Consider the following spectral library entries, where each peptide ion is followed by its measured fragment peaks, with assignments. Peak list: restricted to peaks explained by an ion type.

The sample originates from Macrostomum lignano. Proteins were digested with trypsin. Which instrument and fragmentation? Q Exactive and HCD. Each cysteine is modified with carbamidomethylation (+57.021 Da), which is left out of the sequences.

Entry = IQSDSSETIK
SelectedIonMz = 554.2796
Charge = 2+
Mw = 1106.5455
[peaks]
101.071:15 = immonium Q,102.055:8 = immonium E,129.102:27 = y1-H2O+,130.086:16 = y1-NH3+,147.113:33 = y1+,214.155:8 = a2+
225.123:34 = b2-NH3+,242.150:42 = b2+,260.197:13 = y2+,361.244:25 = y3+,488.732:30 = y9-H2O++,490.286:7 = y4+
577.320:15 = y5+,664.350:25 = y6+,779.377:14 = y7+,848.400:10 = y8-H2O+,866.409:100 = y8+,977.442:26 = y9-NH3+
994.468:12 = y9+
//
P(correct): 99%